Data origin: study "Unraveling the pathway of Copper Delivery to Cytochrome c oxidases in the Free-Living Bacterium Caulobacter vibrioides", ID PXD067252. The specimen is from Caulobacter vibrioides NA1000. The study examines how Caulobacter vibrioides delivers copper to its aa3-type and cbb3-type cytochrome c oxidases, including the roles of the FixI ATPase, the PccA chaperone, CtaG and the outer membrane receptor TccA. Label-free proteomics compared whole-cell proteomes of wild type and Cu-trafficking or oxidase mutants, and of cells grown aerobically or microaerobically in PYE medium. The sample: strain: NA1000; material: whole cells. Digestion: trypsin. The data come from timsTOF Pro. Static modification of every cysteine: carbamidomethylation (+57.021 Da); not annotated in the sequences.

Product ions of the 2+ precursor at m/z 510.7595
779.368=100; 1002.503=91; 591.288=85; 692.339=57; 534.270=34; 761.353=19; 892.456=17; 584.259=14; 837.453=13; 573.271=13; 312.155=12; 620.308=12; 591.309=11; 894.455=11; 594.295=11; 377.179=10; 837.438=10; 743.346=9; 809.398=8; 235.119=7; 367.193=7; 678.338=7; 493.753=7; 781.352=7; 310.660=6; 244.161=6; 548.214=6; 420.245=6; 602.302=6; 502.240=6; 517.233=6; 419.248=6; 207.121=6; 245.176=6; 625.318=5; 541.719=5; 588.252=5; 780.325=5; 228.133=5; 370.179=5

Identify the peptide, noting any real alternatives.
* QLSTGDMLR	high, 99%

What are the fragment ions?
y3 (419.248) | y4 (534.270) | y5 (591.288) | y6 (692.339) | y7 (779.368) | y8 (892.456) | y7-H2O (761.353) | b3-NH3 (312.155) | b6-H2O (584.259) | parent-NH3^2 (502.240)

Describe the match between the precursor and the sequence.
We calculate m/z 510.7608, so the error is -2.5 ppm.

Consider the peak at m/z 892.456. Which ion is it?
Ion: y8. m/z: 892.456. Corresponds to the last 8 residues (LSTGDMLR), charge 1+.